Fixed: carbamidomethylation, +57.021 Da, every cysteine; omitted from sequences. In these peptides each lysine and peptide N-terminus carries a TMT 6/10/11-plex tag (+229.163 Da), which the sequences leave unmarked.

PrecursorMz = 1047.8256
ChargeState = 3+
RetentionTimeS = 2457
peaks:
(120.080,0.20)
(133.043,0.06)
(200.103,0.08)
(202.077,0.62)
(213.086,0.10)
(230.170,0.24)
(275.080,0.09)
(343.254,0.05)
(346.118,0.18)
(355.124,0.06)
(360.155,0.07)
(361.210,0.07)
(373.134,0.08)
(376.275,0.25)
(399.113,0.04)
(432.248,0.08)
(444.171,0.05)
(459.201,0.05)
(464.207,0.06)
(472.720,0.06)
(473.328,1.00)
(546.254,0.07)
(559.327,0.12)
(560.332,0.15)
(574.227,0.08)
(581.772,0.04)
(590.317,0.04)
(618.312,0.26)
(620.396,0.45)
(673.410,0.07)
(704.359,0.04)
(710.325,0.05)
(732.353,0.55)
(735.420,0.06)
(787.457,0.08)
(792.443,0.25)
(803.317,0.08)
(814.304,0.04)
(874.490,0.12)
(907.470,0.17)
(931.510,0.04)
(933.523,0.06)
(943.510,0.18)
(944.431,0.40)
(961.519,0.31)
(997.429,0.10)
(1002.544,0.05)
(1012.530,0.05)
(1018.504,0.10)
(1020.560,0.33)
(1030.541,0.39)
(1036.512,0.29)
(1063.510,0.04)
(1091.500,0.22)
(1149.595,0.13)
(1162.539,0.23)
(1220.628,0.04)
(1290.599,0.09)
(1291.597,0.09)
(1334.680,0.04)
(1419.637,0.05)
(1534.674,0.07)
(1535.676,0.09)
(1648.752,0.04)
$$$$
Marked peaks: y1 +K = 376.275, y2 +P = 473.328, y3 +F = 620.396, y4 +D = 735.420, y5 +G = 792.443, y6 +N[+0.9840] = 907.470, y7 +E = 1036.512, y8 +I = 1149.595, y9 +A = 1220.628, y10 +N = 1334.680, b1 +M = 361.210, b2 +A = 432.248, b4 +GE = 618.312, b5 +N = 732.353, b7 +PD = 944.431, b8 +F = 1091.500, b9 +A = 1162.539, b10 +Q = 1290.599, b11 +E = 1419.637, b12 +D = 1534.674, y7-H2O = 1018.504, a4 = 590.317, a5 = 704.359, a8 = 1063.510, internal AQ = 200.103, internal PD = 213.086, internal CN = 275.080, internal CNA = 346.118, internal QED-H2O = 355.124, internal PDF = 360.155, internal QED = 373.134, internal AQED = 444.171, internal LCNA = 459.201, F immonium = 120.080, C(cam) immonium = 133.043, intact tag = 230.170, b10 13C = 1291.597, b12 13C = 1535.676
Potential peptides: {"MAGENPDFAQEDLCNAIEN[+0.9840]GDFPK": "99%"}
Calculated monoisotopic mass: 3140.4473 Da | Error: +2.5 ppm | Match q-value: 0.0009 | Observed mass: 3140.455 Da | Stretches of unproven order: G3-E4, P6-D7, L13-C14

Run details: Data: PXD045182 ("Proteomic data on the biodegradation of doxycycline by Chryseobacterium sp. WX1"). The specimen is from Chryseobacterium sp. P567. The digestion used trypsin. Instrument: Orbitrap Exploris 480, HCD.